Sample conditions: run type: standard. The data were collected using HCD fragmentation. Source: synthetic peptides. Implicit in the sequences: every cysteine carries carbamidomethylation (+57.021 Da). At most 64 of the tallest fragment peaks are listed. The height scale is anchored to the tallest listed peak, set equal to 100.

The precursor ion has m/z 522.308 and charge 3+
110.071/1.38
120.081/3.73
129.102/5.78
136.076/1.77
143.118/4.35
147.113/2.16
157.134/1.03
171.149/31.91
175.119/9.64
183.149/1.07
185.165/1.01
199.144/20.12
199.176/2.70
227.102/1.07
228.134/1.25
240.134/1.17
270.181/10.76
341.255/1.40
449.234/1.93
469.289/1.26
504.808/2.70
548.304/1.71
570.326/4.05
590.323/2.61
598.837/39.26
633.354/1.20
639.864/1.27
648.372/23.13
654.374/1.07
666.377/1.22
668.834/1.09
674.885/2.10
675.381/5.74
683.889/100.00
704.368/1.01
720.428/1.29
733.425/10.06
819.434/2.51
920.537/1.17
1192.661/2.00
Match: VVAVGMASLGRVLHR, 99%
Mods: none
Elemental formula: C68H121N23O17S
Residues whose order the peaks leave open: S8-H14
Fragment matches:
y1	175.119
y8 2+	469.289
y9 2+	504.808
y10 2+	570.326
y11 2+	598.837
y12 2+	648.372
y13 2+	683.889
y14 2+	733.425
b2	199.144
b3	270.181
y6-NH3	720.428
y8-NH3	920.537
y11-NH3 2+	590.323
y12-NH3 2+	639.864
y13-H2O 2+	674.885
y13-NH3 2+	675.381
a2	171.149
int. AVG	228.134
imm H	110.071